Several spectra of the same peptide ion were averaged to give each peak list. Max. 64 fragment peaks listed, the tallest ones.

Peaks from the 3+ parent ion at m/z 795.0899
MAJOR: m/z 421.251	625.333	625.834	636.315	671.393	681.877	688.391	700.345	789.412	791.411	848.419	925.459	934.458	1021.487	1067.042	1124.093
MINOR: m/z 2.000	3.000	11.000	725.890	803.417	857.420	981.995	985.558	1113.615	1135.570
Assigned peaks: 421.251: b4; 625.333: b11 2+; 625.834: b11 2+ isotope; 636.315: y11 2+; 671.393: b6; 681.877: b12 2+; 688.391: y6; 700.345: y12 2+; 789.412: precursor-NH3 3+; 803.417: y7; 848.419: b15 2+; 925.459: y16 2+; 934.458: y8; 981.995: y17 2+; 1021.487: y9; 1067.042: y19 2+
Candidate sequences:
1. HLGIIHLAEQHISMDLTEGIR | confident
Monoisotopic mass: 2382.2478 Da | Bond coverage: 11 of 20

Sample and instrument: The biological source of the sample is Zea mays. Fragmented by CID.